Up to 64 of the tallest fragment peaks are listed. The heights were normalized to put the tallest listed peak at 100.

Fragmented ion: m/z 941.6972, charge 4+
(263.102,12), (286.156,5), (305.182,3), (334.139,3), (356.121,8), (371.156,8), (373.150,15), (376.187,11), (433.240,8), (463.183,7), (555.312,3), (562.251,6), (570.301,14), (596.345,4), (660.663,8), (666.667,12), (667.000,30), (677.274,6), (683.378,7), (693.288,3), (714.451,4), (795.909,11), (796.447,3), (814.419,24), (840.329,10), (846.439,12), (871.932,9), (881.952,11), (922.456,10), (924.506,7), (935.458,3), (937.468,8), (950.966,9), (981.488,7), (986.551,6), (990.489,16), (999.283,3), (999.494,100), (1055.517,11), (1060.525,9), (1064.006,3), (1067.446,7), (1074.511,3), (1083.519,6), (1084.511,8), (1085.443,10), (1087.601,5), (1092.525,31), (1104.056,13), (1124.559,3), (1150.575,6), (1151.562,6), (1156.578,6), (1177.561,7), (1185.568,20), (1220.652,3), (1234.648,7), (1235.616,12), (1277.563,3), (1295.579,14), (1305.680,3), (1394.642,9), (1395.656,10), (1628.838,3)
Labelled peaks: 286.16 [int. VW], 305.18 [y3+], 334.14 [b3+], 371.16 [int. PGTN(deam)], 373.15 [int. WGE], 433.24 [y4+], 463.18 [b4+], 562.25 [b5+], 570.30 [y5+], 666.67 [y18+++], 677.27 [b6+], 683.38 [y6+], 814.42 [y14++], 840.33 [b7+], 871.93 [y15++], 922.46 [y16++], 950.97 [y17++], 990.49 [y18-H2O++], 999.49 [y18++], 1055.52 [y19-NH3++], 1064.01 [y19++], 1067.45 [b10-H2O+], 1083.52 [y20-H2O++], 1085.44 [b10+], 1087.60 [y9+], 1092.53 [y20++], 1185.57 [y21++], 1234.65 [y10+], 1277.56 [b12-H2O+], 1295.58 [b12+], 1305.68 [y11+], 1394.64 [b13+], 1395.66 [b13+ M+1]
Best candidate: FGEEVDYSTGPIVWGEPGTN(deam)GQHAFYQLIHQGTK (almost certain, 98%)
Molecular formula: C171H243N43O54
Calculated monoisotopic mass: 3762.7591 Da
Error: +0.2 ppm
Share of listed intensity explained: 64%
Backbone bonds with an ion: 22 of 33
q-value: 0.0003
Source protein: Glucose-6-phosphate isomerase (NEMVEDRAFT_v1g189712, A7SGU1)
Location: 369-402
Protein's organism: Nematostella vectensis
Order not fixed by the main ion series: F1-E3, S8-G10, P11-I12, G21-H23, Y26-L28, G32-K34

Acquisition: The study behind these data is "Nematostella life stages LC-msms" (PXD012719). The sample was sourced from Nematostella vectensis. Protein cleavage by trypsin. The fragmentation method was HCD, and the measurements were made on Q Exactive.